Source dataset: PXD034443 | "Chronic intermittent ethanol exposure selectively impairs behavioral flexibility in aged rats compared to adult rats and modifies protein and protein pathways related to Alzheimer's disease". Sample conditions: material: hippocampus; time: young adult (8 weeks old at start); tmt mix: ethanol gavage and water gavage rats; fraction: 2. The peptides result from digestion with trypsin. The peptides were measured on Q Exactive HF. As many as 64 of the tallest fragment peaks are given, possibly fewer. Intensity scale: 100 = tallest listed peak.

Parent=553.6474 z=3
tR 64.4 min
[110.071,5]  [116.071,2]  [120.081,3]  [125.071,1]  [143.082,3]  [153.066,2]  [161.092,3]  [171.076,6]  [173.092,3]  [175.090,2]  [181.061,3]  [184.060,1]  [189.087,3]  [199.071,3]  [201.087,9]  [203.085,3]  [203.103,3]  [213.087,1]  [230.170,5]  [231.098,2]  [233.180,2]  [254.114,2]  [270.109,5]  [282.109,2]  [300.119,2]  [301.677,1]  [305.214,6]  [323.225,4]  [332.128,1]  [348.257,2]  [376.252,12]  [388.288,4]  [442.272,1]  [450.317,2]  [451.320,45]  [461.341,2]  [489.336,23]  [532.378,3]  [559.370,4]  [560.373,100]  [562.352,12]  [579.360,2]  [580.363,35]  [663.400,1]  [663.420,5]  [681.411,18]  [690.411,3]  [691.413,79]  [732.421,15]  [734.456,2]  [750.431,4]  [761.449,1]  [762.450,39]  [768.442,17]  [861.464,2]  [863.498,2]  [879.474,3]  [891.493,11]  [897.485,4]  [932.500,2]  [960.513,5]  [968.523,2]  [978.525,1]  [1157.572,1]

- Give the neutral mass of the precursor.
  With 1.00728 as the proton mass, (m/z − 1.00728) × 3 = 1657.920 Da.

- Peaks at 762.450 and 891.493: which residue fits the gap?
  For a gap of 129.043, the match is glutamate (E), with residue mass 129.043.

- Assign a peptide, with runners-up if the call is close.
  [TMTpro]-ALAMAESTEK[TMTpro]
Match confidence: 0.99

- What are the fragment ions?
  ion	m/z
int(ST-CO)	161.09
int(ST-H2O)	171.08
int(AE-CO)	173.09
int(AM-CO)	175.09
int(ST)	189.09
int(AE)	201.09
int(AM)	203.09
int(TE-CO)	203.10
int(TE-H2O)	213.09
int(TE)	231.10
tag ion	305.21
int(MAE)	332.13
a1	348.26
b1	376.25
y1	451.32
a2	461.34
b2	489.34
a3	532.38
b3	560.37
y2-H2O	562.35
y2	580.36
y3-H2O	663.40
a4	663.42
y3	681.41
b4	691.41
a5	734.46
y4-H2O	750.43
b5	762.45
y4	768.44
a6	863.50
y5-H2O	879.47
b6	891.49
y5	897.49
b7-H2O	960.51
y6	968.52
b7	978.53